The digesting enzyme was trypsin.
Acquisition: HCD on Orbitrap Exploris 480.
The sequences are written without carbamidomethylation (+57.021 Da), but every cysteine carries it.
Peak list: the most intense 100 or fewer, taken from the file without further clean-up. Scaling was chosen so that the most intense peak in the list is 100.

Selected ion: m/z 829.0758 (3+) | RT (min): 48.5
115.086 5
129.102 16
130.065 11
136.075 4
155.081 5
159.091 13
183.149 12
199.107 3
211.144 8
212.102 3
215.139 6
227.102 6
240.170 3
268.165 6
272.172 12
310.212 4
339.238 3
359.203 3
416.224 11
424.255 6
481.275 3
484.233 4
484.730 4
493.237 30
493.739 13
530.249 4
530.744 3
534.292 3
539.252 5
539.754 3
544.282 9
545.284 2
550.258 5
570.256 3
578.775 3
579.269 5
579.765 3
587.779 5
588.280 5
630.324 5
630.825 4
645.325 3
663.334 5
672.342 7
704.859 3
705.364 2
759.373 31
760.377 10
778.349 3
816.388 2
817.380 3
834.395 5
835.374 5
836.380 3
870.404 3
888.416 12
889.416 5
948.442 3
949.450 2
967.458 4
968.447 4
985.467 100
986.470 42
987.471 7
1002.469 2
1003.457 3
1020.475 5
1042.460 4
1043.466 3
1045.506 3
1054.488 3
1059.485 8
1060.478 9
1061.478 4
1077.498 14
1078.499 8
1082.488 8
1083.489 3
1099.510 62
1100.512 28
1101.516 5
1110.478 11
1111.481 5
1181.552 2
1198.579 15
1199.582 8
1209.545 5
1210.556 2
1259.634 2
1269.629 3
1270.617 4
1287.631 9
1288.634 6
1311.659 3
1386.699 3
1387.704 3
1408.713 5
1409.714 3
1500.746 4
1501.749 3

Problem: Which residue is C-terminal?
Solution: R = arginine.

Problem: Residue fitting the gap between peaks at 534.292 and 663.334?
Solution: Delta = 129.042; match: glutamate (E) (residue mass 129.043).

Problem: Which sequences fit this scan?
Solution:
- ELKYEGNWGPLVNPESQQGSPR 0.99

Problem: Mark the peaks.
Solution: 136.075 [imm. Y], 155.081 [internal-GP], 159.091 [imm. W], 183.149 [internal-PL-CO], 199.107 [internal-PE-CO], 211.144 [internal-PL], 212.102 [internal-NP], 215.139 [a2], 227.102 [internal-PE], 268.165 [internal-GPL], 272.172 [y2], 310.212 [internal-PLV], 359.203 [y3], 416.224 [y4], 424.255 [internal-PLVN], 484.233 [y9-H2O++], 484.730 [y9-H2O++ isotope], 493.237 [y9++], 493.739 [y9++ isotope], 530.249 [b9-H2O++], 534.292 [b4], 539.252 [b9++], 539.754 [b9++ isotope], 544.282 [y5], 545.284 [y5 isotope], 550.258 [y10++], 578.775 [b10-H2O++], 579.269 [b10-NH3++], 587.779 [b10++], 588.280 [b10++ isotope], 645.325 [b5-H2O], 663.334 [b5], 672.342 [y6], 704.859 [y13++], 705.364 [y13++ isotope], 759.373 [y7], 760.377 [y7 isotope], 816.388 [b7-H2O], 834.395 [b7], 870.404 [y8-H2O], 888.416 [y8], 889.416 [y8 isotope], 967.458 [y9-H2O], 968.447 [y9-NH3], 985.467 [y9], 986.470 [y9 isotope], 987.471 [y9 2nd isotope], 1002.469 [b8-H2O], 1003.457 [b8-NH3], 1020.475 [b8], 1059.485 [b9-H2O], 1060.478 [b9-NH3], 1061.478 [b9-NH3 isotope], 1077.498 [b9], 1078.499 [b9 isotope], 1082.488 [y10-NH3], 1083.489 [y10-NH3 isotope], 1099.510 [y10], 1100.512 [y10 isotope], 1101.516 [y10 2nd isotope], 1181.552 [y11-NH3], 1198.579 [y11], 1199.582 [y11 isotope], 1259.634 [a11], 1269.629 [b11-H2O], 1270.617 [b11-NH3], 1287.631 [b11], 1288.634 [b11 isotope], 1311.659 [y12], 1386.699 [b12], 1387.704 [b12 isotope], 1408.713 [y13], 1409.714 [y13 isotope], 1500.746 [b13], 1501.749 [b13 isotope]

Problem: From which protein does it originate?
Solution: Glycinin G4 (GY4, P02858, Glycine max), residues 538 to 559.

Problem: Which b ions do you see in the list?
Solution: b4, b5, b7, b8, b9, b10, b11, b12 and b13.

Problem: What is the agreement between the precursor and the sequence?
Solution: Theory gives m/z 829.0751; the error is then +0.9 ppm.